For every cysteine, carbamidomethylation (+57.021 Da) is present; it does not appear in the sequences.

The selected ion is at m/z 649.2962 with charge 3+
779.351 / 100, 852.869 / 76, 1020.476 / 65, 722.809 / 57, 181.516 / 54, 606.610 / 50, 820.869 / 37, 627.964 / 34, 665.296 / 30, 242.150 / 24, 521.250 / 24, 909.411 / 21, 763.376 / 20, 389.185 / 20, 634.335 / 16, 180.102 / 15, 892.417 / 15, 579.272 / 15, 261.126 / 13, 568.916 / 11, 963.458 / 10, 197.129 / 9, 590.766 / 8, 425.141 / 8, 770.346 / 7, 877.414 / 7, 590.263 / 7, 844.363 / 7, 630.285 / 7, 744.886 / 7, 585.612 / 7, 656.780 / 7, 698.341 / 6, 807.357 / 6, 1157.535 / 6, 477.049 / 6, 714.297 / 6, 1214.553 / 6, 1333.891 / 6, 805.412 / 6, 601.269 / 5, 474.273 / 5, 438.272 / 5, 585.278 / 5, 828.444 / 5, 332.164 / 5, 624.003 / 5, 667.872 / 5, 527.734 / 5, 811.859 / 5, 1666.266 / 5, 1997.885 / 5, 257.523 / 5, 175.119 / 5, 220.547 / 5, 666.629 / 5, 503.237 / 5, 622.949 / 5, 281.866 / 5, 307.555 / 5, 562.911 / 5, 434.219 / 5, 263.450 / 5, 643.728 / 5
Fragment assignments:
- y1 +R, 175.119
- y3 +QM, 434.219
- y4 +S, 521.250
- y4²⁺, 261.126
- y5 +L, 634.335
- y6 +E, 763.376
- y7 +E, 892.417
- y8 +A, 963.458
- y9 +G, 1020.476
- y10 +H, 1157.535
- y10²⁺, 579.272
- y11 +G, 1214.553
- y12²⁺ +D, 665.296
- y13²⁺ +D, 722.809
- y14²⁺ +L, 779.351
- y15²⁺ +M(ox), 852.869
- y15³⁺, 568.916
- y16²⁺ +L, 909.411
- y16³⁺, 606.610
- y17³⁺ +A, 630.285
- b3 +GAL, 242.150
- b4 +M(ox), 389.185
- b11²⁺, 527.734
- b13²⁺ +EE, 656.780
- b16²⁺ +LSQ, 820.869
- y4-H2O, 503.237
- y13-NH3²⁺, 714.297
- y14-H2O²⁺, 770.346
- y15-NH3²⁺, 844.363
- y16-CH4SO²⁺, 877.414
- b5-CH4SO, 438.272
- b16-H2O²⁺, 811.859
- precursor-CH4SO³⁺, 627.964
- ALM(ox) internal, 332.164
- DDGH internal, 425.141
Sequences that fit:
1) GALM(ox)LDDGHGAEELSQMR [99%]
Mods: oxidation on M4
Mass error: -0.1 ppm
Intensity explained: 77%
Cleavages seen: 17 of 17
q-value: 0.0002
Neutral mass: 1944.867 Da
Order not shown by the fragments: none

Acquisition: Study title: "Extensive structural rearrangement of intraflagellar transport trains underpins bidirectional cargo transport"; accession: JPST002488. The material is from Chlamydomonas reinhardtii. Sample details: strain: CC-4422 (dhc1b-3, mt+); genotype: dhc1b-3 temperature-sensitive dynein-2 heavy chain mutant; material: cilia; treatment: 34 °C for 10 hours, in situ DSSO cross-linking; medium: Tris-acetate-phosphate (TAP); extract: DSSO cross-linked peptides, size exclusion chromatography fraction; fraction: SEC C4. The proteins were cleaved with trypsin. The peptides were measured on Orbitrap Eclipse.